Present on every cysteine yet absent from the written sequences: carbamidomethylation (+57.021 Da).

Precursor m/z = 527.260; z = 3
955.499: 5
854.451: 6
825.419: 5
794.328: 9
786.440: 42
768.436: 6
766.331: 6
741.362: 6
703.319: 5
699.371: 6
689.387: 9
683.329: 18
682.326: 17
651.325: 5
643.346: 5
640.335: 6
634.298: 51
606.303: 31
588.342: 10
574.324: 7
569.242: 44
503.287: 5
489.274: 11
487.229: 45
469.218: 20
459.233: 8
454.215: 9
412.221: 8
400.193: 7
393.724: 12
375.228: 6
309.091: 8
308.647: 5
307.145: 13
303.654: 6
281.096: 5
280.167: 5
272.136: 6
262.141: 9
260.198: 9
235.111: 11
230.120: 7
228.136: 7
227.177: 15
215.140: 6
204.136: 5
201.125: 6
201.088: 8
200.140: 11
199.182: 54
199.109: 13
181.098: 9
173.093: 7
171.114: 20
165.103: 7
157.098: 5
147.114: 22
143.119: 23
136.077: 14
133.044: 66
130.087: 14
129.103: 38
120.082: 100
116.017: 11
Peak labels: 147.11 = y(1) +K; 262.14 = y(2) +D; 375.23 = y(3) +L; 489.27 = y(4) +N; 588.34 = y(5) +V; 689.39 = y(6) +T; 786.44 = y(7) +P; 393.72 = y(7)++; 272.14 = b(2) +RN(+0.98); 400.19 = b(3) +Q; 487.23 = b(4) +S; 634.30 = b(5) +F; 794.33 = b(6) +C; 129.10 = y(1)-H2O; 130.09 = y(1)-NH3; 768.44 = y(7)-H2O; 469.22 = b(4)-H2O; 235.11 = b(4)-H2O++; 308.65 = b(5)-H2O++; 459.23 = a(4); 606.30 = a(5); 766.33 = a(6); 171.11 = int PT-CO; 181.10 = int PT-H2O; 199.11 = int PT; 200.14 = int NL-CO; 201.13 = int TV; 228.14 = int NL; 412.22 = int PTVN; 640.34 = int PTVNLD; 120.08 = immonium F; 133.04 = immonium C(cam)
Rank 1: RN(+0.98)QSFCPTVNLDK (0.90) / RNQ(+0.98)SFCPTVNLDK (0.10)
Too few site-determining ions to place the modification firmly.
Modified residues: deamidation on N2 | Calculated mass: 1578.7460 Da | Bond coverage: 11 of 12 | From protein: Large ribosomal subunit protein uL15 (RPL27A, P46776) | Position in protein: 65-77 | Precursor neutral mass: 1578.758 Da | Residues the ladder does not order: R1-N2

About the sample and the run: organism=Homo sapiens. The sample: method: Q Exactive, LC-MS/MS. Protease: trypsin. Ion dissociation was performed by HCD.